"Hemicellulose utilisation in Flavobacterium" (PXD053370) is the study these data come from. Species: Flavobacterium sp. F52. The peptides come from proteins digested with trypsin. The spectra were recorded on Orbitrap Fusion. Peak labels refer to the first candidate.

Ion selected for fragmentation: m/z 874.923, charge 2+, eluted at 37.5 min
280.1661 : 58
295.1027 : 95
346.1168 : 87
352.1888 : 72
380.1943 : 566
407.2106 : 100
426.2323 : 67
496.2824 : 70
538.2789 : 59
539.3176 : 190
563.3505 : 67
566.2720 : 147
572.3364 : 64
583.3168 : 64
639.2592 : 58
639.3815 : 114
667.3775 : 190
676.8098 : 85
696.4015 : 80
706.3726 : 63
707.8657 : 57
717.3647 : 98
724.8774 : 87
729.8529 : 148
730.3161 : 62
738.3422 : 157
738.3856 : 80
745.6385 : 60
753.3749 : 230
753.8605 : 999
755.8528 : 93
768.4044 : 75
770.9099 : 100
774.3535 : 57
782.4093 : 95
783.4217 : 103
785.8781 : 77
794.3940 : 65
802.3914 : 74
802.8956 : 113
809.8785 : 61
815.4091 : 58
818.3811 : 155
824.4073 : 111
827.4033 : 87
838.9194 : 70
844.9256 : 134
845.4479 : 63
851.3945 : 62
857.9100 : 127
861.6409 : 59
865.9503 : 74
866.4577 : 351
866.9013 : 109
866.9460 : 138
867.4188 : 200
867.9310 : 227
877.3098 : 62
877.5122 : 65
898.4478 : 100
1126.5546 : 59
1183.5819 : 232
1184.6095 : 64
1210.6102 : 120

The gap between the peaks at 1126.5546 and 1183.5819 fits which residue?
Peak-to-peak difference 57.0273; matches glycine (G), residue mass 57.0215.

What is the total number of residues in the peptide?
Its length is 14 residues.

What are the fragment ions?
b3 (380.19) | y3 (407.21) | a4 (538.28) | b4 (566.27) | y11-NH3^2+ (676.81) | y6-H2O (717.36) | y12^2+ (753.86) | y13-NH3^2+ (809.88) | y13^2+ (818.38) | b7 (851.39) | y7 (898.45) | y9 (1126.55) | y10 (1183.58)

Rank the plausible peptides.
* LEHWGDLYTNITMR [99%]